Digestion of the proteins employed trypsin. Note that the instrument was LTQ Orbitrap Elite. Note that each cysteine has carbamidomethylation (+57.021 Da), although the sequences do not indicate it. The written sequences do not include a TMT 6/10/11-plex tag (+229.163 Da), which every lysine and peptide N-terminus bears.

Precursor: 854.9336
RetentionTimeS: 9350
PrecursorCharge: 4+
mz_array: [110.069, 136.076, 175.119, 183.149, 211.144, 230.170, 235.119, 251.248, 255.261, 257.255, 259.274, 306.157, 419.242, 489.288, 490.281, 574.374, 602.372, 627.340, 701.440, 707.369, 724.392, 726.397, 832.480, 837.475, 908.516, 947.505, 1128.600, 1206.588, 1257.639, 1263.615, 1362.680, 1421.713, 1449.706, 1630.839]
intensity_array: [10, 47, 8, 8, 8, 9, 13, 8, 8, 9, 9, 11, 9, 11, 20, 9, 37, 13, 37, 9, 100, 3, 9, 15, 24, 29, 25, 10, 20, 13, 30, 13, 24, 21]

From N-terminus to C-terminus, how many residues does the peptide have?
30 amino acid residues.

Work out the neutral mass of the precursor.
(m/z − 1.00728) × 4 = 3415.705 Da.

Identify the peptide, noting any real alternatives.
* TTGIVMDSGDGVSHTVPIYEGYALPHAIMR	high, 99%

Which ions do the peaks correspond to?
175.12: y1 | 306.16: y2 | 419.24: y3 | 490.28: y4 | 627.34: y5 | 724.39: y6 | 837.48: y7 | 908.52: y8 | 1128.60: y10 | 1257.64: y11 | 1630.84: y14 | 489.29: b3 | 602.37: b4 | 701.44: b5 | 832.48: b6 | 947.51: b7 | 1206.59: b10 | 1263.62: b11 | 1362.68: b12 | 1449.71: b13 | 707.37: y6-17 | 574.37: a4 | 1421.71: a13 | 183.15: int. PI-28 | 211.14: int. PI | 235.12: int. PH | 110.07: H immonium | 136.08: Y immonium | 230.17: whole tag

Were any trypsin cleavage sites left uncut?
No missed cleavages.

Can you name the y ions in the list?
y1, y2, y3, y4, y5, y6, y7, y8, y10, y11 and y14.

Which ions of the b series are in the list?
b3, b4, b5, b6, b7, b10, b11, b12 and b13.